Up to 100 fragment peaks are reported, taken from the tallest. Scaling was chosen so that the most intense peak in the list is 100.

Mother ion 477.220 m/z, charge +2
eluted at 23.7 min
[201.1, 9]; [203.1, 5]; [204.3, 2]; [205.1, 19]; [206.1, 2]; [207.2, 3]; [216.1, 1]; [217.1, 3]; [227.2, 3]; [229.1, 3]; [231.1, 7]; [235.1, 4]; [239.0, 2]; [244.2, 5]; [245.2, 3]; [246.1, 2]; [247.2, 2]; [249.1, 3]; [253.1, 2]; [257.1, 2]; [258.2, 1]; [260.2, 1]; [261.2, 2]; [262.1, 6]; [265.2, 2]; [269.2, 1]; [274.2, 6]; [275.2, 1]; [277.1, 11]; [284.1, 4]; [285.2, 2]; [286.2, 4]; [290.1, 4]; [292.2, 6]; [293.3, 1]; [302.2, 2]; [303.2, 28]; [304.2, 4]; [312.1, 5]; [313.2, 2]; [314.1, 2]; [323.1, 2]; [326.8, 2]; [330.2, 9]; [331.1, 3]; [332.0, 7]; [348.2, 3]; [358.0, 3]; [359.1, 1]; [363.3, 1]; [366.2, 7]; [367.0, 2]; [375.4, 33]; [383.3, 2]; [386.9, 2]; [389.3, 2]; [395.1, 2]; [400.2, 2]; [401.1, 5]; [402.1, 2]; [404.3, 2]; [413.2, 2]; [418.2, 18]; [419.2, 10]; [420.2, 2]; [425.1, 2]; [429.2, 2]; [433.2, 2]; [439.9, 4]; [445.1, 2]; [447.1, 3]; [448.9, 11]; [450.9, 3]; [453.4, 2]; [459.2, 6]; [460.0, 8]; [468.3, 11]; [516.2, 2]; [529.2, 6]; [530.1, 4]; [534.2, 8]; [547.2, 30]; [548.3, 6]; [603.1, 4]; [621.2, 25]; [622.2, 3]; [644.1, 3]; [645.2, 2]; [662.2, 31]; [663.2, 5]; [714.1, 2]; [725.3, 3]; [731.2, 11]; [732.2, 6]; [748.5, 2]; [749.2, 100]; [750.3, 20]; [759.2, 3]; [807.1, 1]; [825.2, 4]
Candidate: GFSDEDRK - high
Modifications: none | Formula: C39H60N12O16 | Calculated mass: 952.4250 Da | Share of listed intensity explained: 53% | From protein: Probable adenylyl-sulfate kinase (cysC, O34577) | Species: Bacillus subtilis | Peptide ends: one end was not made by the enzyme | Stretches of unproven order: R7-K8
Fragment annotation: y6 749.2, y6^2+ 375.4, y5 662.2, y4 547.2, y2 303.2, y6 isotope 750.3, b2 205.1, y3 418.2, prec-H2O^2+ 468.3, y7^2+ 448.9, y6-H2O 731.2, b3 292.2, y4 isotope 548.3, y5 isotope 663.2, y3-NH3 401.1, y3-NH3 isotope 402.1

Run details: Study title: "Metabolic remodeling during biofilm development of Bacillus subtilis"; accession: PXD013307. organism=Bacillus subtilis subsp. subtilis NCIB 3610 = ATCC 6051 = DSM 10. Conditions of this sample: strain: NCIB 3610; material: pellicle biofilm cells; time: 28 h. Protease for the digest: trypsin. The technique used to fragment the peptides was HCD. Fragment masses are of low resolution, good to about 0.5 m/z.